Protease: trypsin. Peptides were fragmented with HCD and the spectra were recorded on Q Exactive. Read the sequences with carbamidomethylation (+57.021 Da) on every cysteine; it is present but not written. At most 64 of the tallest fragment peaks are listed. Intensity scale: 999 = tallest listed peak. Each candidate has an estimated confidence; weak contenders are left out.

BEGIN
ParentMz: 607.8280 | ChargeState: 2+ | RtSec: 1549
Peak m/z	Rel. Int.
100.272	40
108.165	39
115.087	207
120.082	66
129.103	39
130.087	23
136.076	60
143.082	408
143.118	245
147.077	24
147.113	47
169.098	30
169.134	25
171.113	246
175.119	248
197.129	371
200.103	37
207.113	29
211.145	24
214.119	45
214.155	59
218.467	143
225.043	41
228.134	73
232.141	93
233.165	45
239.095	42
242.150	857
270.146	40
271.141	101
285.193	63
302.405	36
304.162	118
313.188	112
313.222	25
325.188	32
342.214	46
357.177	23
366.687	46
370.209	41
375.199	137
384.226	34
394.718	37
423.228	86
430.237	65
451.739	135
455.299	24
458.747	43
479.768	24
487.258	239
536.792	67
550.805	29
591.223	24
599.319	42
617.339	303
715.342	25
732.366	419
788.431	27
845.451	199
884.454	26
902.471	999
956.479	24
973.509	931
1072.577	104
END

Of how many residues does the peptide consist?
11 residues in total.

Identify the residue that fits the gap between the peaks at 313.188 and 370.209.
A gap of 57.021 fits glycine (G), residue mass 57.021.

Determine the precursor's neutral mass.
1213.641 Da, the result of (m/z minus 1.00728) times 2.

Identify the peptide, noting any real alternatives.
1) AAVAGLDK[GG]AER, almost certain

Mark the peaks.
- y1, 175.119
- y2, 304.162
- y3, 375.199
- y4, 617.339
- y5, 732.366
- y5 2+, 366.687
- y6, 845.451
- y6 2+, 423.228
- y7, 902.471
- y7 2+, 451.739
- y8, 973.509
- y8 2+, 487.258
- y9, 1072.577
- y9 2+, 536.792
- b2, 143.082
- b3, 242.150
- b4, 313.188
- b5, 370.209
- y5-NH3, 715.342
- y7-H2O, 884.454
- y8-NH3, 956.479
- a2, 115.087
- a3, 214.155
- a4, 285.193
- a5, 342.214
- parent-NH3 2+, 599.319
- internal-AV-CO, 143.118
- internal-AV, 171.113
- internal-VAG, 228.134
- internal-AGLD, 357.177

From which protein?
Trifunctional purine biosynthetic protein adenosine-3 (GART, P22102), residues 845 to 855.

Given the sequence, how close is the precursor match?
The calculated value is m/z 607.8280, and the resulting error is 0.0 ppm.

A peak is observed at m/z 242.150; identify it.
What appears at m/z 242.150 is b3, namely the first 3 residues (AAV), charge 1+.

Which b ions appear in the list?
b2, b3, b4 and b5.